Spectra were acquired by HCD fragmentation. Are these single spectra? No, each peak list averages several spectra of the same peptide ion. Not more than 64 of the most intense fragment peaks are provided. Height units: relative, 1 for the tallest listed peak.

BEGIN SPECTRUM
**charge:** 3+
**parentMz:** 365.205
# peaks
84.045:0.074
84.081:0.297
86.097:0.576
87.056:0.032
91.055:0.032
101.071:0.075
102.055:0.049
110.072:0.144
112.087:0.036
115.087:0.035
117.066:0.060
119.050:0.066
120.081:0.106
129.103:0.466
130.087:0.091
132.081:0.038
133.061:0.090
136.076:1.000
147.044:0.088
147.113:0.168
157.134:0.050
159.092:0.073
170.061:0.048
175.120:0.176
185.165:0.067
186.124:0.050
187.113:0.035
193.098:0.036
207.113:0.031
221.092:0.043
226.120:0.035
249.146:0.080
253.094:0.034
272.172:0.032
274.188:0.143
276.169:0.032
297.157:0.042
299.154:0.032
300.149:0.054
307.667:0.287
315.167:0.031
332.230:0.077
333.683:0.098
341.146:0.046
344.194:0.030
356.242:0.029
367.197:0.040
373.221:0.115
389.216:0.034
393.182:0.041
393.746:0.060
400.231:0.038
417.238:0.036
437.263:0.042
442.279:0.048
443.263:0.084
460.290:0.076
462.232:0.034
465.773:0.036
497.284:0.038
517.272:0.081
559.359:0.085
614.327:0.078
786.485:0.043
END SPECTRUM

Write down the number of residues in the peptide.
Peptide length = 11 residues.

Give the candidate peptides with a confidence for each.
YGSGGLVQGKK
Certainty: 99%

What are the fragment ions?
147.11 y1; 332.23 y3; 460.29 y4; 559.36 y5; 786.49 y8; 393.75 y8++; 437.26 y9++; 465.77 y10++; 221.09 b2; 129.10 y1-H2O; 130.09 y1-NH3; 442.28 y4-H2O; 443.26 y4-NH3; 193.10 a2; 315.17 SGGL internal; 84.05 immonium Q-NH3; 84.08 immonium K-NH3; 86.10 immonium L/I; 101.07 immonium Q; 136.08 immonium Y

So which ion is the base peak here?
For m/z 136.076, the assignment is immonium Y: the immonium ion of tyrosine.